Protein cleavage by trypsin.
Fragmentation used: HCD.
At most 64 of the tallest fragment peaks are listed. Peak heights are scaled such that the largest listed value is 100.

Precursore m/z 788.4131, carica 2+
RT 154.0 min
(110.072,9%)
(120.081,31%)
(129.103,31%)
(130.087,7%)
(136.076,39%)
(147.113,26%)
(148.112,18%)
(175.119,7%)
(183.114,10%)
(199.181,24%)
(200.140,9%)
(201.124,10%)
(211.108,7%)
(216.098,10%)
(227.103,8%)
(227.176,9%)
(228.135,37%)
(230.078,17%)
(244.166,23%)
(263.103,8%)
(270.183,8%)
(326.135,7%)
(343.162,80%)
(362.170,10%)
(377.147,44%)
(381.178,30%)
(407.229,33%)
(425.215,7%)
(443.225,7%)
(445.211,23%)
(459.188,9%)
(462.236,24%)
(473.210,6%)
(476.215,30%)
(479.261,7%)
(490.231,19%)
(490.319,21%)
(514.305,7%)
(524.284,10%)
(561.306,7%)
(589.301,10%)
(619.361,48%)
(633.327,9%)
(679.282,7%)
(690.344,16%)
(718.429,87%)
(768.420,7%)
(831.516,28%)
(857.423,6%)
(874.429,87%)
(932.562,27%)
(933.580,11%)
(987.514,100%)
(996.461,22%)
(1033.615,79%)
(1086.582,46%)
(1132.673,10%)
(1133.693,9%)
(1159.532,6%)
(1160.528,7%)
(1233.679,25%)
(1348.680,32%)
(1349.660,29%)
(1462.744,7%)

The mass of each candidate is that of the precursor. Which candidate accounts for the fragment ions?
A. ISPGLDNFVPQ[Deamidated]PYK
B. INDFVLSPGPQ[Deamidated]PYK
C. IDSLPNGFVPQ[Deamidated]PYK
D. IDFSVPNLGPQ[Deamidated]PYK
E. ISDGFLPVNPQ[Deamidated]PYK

(B)
Matching b and y ions: 5 for A, 13 for B, 4 for C, 5 for D and 5 for E.

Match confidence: fairly high, 90%
Annotated peaks: y1 147.11, y3 407.23, y5 633.33, y6 690.34, y8 874.43, y9 987.51, y10 1086.58, y12 1348.68, y13 1462.74, b2 228.14, b3 343.16, b4 490.23, b5 589.30, y1-H2O 129.10, y1-NH3 130.09, b2-NH3 211.11, b3-NH3 326.14, b4-NH3 473.21, a2 200.14, a4 462.24, a5 561.31, int(LS-H2O) 183.11, int(LS) 201.12, int(PQ[Deamidated]) 227.10, int(ND) 230.08, int(DF) 263.10, int(DFV) 362.17, int(NDF) 377.15, int(PGPQ[Deamidated]) 381.18, int(NDFV) 476.22, immonium F 120.08, immonium Y 136.08